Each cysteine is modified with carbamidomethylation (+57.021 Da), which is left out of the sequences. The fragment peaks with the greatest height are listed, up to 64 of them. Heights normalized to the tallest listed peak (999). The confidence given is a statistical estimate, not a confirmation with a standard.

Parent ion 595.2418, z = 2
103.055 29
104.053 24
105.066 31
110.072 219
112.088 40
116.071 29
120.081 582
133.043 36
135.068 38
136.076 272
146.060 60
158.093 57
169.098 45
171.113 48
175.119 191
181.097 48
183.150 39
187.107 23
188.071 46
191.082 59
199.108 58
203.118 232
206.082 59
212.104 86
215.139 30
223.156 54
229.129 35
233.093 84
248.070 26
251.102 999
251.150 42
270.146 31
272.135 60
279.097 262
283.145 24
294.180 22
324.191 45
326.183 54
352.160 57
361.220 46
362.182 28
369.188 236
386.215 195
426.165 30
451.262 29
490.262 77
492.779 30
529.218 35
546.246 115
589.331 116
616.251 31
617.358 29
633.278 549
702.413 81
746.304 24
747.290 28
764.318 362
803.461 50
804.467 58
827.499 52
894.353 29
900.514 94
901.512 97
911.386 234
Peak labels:
| m/z | ion |
|---|---|
| 175.12 | y1 +R |
| 386.22 | y3 +PN |
| 546.25 | y4 +C |
| 633.28 | y5 +S |
| 764.32 | y6 +M |
| 911.39 | y7 +F |
| 279.10 | b2 +DY |
| 426.17 | b3 +F |
| 158.09 | y1-17 |
| 272.14 | y2-17 |
| 369.19 | y3-17 |
| 529.22 | y4-17 |
| 616.25 | y5-17 |
| 746.30 | y6-18 |
| 747.29 | y6-17 |
| 894.35 | y7-17 |
| 251.10 | a2 |
| 212.10 | internal-PN |
| 248.07 | internal-SC |
| 104.05 | Imm-M |
| 112.09 | Imm-R-17 |
| 120.08 | Imm-F |
| 133.04 | Imm-C(cam) |
| 136.08 | Imm-Y |
Proposed peptide: DYFMSCPNR
Confidence: 0.99
PTMs: only the fixed ones | Formula: C50H72N14O16S2 | Explained intensity: 66% | Bonds covered: 6 of 8 | Observed mass: 1188.469 Da | Residues the ladder does not order: D1-Y2, P7-N8

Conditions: Digestion was done with trypsin. MS/MS on Q Exactive, fragmentation by HCD.